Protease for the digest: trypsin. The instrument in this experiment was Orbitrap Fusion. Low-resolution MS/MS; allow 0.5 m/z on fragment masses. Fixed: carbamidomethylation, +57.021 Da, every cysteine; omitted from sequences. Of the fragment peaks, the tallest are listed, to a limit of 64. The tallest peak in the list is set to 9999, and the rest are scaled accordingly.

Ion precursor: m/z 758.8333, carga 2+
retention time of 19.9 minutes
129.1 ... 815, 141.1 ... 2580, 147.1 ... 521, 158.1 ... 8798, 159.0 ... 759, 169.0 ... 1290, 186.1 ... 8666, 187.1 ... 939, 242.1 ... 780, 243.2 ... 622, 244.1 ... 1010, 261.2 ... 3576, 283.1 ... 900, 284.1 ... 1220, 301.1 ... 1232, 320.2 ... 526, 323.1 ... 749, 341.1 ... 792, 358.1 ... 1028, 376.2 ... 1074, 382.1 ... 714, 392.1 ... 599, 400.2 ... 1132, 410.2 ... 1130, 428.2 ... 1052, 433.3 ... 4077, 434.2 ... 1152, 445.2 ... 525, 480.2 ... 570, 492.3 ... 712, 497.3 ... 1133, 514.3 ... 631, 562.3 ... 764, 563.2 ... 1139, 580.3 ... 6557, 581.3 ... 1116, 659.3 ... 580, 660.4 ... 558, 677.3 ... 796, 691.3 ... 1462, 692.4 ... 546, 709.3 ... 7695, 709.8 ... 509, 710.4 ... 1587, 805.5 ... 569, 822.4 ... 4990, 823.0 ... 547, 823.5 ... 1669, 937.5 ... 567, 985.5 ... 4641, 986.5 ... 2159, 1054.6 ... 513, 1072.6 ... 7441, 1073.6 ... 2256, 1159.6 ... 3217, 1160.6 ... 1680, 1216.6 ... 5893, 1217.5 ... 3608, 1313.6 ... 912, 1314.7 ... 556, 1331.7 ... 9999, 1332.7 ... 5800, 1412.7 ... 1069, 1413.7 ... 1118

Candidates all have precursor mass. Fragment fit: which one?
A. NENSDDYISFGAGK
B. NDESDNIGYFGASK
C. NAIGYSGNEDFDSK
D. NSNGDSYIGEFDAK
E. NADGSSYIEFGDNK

It's E: NADGSSYIEFGDNK. Matches among the b and y ions: 8 for A, 1 for B, 4 for C, 2 for D and 17 for E.

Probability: 99%
Peaks accounted for: 129.1 = y1-18, 147.1 = y1, 158.1 = a2, 169.0 = b2-17, 186.1 = b2, 244.1 = y2-17, 261.2 = y2, 283.1 = b3-18, 284.1 = b3-17, 301.1 = b3, 341.1 = b4-17, 358.1 = b4, 376.2 = y3, 428.2 = b5-17, 433.3 = y4, 434.2 = y4 M+1, 445.2 = b5, 514.3 = b6-18, 562.3 = y5-18, 563.2 = y5-17, 580.3 = y5, 581.3 = y5 M+1, 677.3 = b7-18, 691.3 = y6-18, 709.3 = y6, 805.5 = y7-17, 822.4 = y7, 937.5 = b9, 985.5 = y8, 986.5 = y8 M+1, 1054.6 = y9-18, 1072.6 = y9, 1073.6 = y9 M+1, 1159.6 = y10, 1160.6 = y10 M+1, 1216.6 = y11, 1217.5 = y11 M+1, 1313.6 = y12-18, 1314.7 = y12-18 M+1, 1331.7 = y12, 1332.7 = y12 M+1